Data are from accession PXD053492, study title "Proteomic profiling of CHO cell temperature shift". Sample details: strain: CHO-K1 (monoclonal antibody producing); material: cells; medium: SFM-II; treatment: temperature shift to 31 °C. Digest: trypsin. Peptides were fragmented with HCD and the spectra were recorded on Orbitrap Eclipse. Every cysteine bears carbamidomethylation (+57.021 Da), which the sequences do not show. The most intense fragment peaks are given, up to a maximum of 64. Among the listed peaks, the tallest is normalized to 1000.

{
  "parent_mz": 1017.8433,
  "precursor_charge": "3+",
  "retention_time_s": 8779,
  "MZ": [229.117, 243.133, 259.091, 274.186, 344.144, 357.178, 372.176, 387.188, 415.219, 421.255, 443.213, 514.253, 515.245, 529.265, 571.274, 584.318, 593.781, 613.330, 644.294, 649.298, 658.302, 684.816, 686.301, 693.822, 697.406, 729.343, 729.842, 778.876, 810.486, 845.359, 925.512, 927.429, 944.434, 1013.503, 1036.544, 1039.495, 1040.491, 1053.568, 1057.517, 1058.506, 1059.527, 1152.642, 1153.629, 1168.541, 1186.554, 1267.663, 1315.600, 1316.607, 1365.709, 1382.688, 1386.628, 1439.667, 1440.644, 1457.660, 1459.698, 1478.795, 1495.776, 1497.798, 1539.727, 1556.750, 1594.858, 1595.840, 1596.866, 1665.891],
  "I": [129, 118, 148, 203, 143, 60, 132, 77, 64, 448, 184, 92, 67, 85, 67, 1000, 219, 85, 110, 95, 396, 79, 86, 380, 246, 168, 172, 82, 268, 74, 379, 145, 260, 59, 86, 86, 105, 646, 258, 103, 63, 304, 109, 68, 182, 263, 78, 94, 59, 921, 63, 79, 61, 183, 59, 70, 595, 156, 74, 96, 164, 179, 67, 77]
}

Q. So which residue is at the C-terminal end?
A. Arginine, symbol R.

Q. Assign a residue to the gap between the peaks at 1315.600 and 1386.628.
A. The gap amounts to 71.028; the matching residue is alanine (A) at residue mass 71.037.

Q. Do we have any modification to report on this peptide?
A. No modification to report.

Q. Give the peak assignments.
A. 274.186 -> y2, 421.255 -> y3, 584.318 -> y4, 697.406 -> y5, 810.486 -> y6, 925.512 -> y7, 1053.568 -> y8, 1152.642 -> y9, 1267.663 -> y10, 1382.688 -> y11, 1495.776 -> y12, 1594.858 -> y13, 1665.891 -> y14, 229.117 -> b2, 387.188 -> b4, 515.245 -> b5, 644.294 -> b6, 845.359 -> b8, 944.434 -> b9, 1057.517 -> b10, 1186.554 -> b11, 1315.600 -> b12, 1386.628 -> b13, 1457.660 -> b14, 1556.750 -> b15, 1036.544 -> y8-NH3, 1039.495 -> b10-H2O, 1040.491 -> b10-NH3, 1168.541 -> b11-H2O, 1439.667 -> b14-H2O, 1440.644 -> b14-NH3, 1539.727 -> b15-NH3, 243.133 -> internal LE, 259.091 -> internal EE, 344.144 -> internal LDD, 357.178 -> internal QDL, 372.176 -> internal LEE, 443.213 -> internal LEEA, 1316.607 -> b12 isotope

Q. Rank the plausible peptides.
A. DLGTQENSVLEEAAVLDDVQDLIYFVR
How sure: secure, 99%

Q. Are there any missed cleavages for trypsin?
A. No missed cleavages.

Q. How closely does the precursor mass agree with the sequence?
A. Calculation gives m/z 1017.8434, hence an error of -0.1 ppm.

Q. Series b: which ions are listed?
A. b2, b4, b5, b6, b8, b9, b10, b11, b12, b13, b14 and b15.

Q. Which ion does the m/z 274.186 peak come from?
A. The ion observed at m/z 274.186 is y2. It represents the last 2 residues (VR), charge 1+.